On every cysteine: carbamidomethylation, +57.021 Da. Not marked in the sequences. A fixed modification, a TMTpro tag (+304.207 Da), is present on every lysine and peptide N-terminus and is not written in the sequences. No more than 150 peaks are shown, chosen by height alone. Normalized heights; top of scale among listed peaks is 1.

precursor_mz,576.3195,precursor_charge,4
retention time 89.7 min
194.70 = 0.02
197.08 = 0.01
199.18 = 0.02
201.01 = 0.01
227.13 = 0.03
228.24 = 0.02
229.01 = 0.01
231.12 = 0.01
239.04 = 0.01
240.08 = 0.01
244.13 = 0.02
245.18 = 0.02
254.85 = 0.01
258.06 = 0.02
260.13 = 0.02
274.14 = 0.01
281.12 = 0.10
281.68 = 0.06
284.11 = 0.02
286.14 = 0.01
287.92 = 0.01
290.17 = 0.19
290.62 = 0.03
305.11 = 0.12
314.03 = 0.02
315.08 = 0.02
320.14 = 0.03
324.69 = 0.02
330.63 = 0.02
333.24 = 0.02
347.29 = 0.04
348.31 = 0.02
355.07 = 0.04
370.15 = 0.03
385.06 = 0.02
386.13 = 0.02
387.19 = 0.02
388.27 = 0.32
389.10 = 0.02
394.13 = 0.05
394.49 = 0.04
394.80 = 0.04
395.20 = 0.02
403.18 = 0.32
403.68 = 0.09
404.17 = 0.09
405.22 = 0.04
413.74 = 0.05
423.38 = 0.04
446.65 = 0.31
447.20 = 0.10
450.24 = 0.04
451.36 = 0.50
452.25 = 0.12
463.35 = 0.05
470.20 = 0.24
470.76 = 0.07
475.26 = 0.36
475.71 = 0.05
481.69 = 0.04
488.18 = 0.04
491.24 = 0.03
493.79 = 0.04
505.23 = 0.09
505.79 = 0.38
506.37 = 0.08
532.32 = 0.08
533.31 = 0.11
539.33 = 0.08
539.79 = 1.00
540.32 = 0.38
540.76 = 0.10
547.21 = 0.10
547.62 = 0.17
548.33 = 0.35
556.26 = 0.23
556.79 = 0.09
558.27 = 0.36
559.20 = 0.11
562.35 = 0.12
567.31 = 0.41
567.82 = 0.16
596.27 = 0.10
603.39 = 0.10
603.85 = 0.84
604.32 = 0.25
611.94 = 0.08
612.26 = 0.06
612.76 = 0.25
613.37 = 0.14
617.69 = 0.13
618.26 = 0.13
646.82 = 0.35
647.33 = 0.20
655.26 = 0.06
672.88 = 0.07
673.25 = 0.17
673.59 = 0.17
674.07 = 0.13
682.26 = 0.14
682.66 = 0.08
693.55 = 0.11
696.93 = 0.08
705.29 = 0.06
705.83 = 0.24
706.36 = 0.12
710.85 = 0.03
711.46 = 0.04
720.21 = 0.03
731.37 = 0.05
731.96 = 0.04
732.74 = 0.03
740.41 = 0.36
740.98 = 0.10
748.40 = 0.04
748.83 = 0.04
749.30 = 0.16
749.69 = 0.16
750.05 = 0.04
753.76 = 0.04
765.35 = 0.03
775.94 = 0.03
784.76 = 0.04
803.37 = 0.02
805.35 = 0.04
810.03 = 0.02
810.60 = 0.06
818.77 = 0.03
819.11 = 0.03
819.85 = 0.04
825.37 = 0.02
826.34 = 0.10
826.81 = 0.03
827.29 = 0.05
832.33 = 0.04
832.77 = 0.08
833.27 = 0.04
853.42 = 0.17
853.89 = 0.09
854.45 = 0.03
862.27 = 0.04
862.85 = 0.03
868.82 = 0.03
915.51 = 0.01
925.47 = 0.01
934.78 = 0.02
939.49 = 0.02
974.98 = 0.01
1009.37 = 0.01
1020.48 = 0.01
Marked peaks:
y_1	451.36
y_2²⁺	290.17
y_4²⁺	403.18
y_6²⁺	539.79
y_7²⁺	596.27
y_8²⁺	646.82
y_9²⁺	682.26
b_2	539.33
b_5	826.34
b_7²⁺	505.79
b_8²⁺	556.26
b_9²⁺	612.76
b_10²⁺	705.83
b_11²⁺	749.30
y_2-NH3	562.35
b_9-H2O²⁺	603.85
b_10-H2O²⁺	696.93
b_11-H2O²⁺	740.41
y_1 isotope	452.25
Top candidate: YASAELATLWSPEQK (0.99)
Formula: C93[13C]14H166N20[15N]4O31 | Calculated mass: 2301.2502 Da | Share of listed intensity explained: 37% | Cleavages seen: 10 of 14 | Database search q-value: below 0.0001 | From protein: Adenylosuccinate lyase (KY5_0401, A0A291Q115) | Residues: 20-34 | Protein's organism: Streptomyces formicae | Observed mass: 2301.249 Da

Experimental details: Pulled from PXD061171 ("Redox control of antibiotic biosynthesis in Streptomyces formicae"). Biological source: Streptomyces formicae. Recorded for this sample: material: whole-cell biomass; medium: SFM agar; time: 5 days growth. The digest was prepared with trypsin. Spectra were acquired by CID fragmentation; the instrument was Orbitrap Eclipse. Fragment tolerance: 0.5 m/z.